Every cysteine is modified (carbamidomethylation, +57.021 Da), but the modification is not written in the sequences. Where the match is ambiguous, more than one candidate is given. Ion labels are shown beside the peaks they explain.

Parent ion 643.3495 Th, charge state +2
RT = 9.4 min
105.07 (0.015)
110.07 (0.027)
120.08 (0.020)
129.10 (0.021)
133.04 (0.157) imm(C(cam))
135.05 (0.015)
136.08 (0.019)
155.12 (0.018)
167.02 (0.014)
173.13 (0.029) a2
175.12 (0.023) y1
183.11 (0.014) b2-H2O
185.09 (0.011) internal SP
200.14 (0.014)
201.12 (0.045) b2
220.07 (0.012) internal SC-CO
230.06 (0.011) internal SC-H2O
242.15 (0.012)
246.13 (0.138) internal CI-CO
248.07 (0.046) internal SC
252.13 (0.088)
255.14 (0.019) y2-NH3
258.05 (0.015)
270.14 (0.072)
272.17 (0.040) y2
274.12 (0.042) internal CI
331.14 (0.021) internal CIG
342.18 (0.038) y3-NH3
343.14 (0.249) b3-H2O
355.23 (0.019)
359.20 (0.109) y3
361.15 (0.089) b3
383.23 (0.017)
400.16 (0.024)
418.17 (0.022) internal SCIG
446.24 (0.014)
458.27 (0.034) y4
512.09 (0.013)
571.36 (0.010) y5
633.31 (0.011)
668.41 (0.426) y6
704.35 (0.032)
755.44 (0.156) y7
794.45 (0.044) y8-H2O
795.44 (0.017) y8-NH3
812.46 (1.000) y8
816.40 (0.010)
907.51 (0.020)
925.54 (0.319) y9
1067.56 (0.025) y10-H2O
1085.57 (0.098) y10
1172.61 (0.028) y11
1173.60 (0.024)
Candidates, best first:
  LSCIGSPIVSPR | 99%
Formula: C55H96N16O17S; Share of listed intensity explained: 86%; Bonds covered: 11 of 11

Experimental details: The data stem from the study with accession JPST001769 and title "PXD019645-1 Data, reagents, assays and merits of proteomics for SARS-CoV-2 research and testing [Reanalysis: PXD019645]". The protease used was trypsin. Recorded on Orbitrap Fusion Lumos.